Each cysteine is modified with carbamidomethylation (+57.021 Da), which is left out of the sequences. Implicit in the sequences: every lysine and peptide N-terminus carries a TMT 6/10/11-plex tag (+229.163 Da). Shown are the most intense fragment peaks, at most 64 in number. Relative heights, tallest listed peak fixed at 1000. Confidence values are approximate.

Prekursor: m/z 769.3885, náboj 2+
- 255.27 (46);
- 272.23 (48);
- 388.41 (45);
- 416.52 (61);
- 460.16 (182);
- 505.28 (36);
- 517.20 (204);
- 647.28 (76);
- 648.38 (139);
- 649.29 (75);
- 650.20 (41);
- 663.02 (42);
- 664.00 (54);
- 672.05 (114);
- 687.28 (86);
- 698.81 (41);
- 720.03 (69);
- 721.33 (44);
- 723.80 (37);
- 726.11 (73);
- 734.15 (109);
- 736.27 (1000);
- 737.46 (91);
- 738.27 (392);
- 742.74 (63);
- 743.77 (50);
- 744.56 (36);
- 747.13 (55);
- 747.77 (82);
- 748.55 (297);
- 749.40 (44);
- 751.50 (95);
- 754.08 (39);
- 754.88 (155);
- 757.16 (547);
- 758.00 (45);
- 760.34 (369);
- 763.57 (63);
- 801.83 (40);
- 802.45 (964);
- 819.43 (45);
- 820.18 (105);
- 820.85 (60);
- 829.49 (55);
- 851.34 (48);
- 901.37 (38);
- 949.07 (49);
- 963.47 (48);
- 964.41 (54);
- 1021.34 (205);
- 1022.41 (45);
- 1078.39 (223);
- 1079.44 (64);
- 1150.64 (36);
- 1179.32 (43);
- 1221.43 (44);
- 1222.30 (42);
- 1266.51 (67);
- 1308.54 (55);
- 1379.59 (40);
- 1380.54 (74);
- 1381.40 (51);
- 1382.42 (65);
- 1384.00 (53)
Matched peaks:
  272.23 y2 +PR
  460.16 y4 +TS
  736.27 y6 +FE
  851.34 y7 +D
  964.41 y8 +L
  1021.34 y9 +G
  1221.43 y11 +AE
  517.20 b3 +SAE
  687.28 b5 +GL
  802.45 b6 +D
  1078.39 b8 +FE
  1266.51 b10 +TS
  760.34 prec-H2O^2+
  737.46 y6 isotope
  1022.41 y9 isotope
  1079.44 b8 isotope
  1222.30 y11 isotope
Possible identities:
- SAEGLDFETSPR, 99%
Mods: only the fixed ones | Theoretical neutral mass: 1536.7623 Da | Mass error: +0.1 ppm | Matched intensity: 49% | Bonds covered: 7 of 11

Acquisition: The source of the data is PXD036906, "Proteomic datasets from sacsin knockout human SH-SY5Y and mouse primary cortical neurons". The sample was sourced from Mus musculus. The protease here was trypsin. Fragmentation mode: CID. Fragment masses are of low resolution, good to about 0.5 m/z.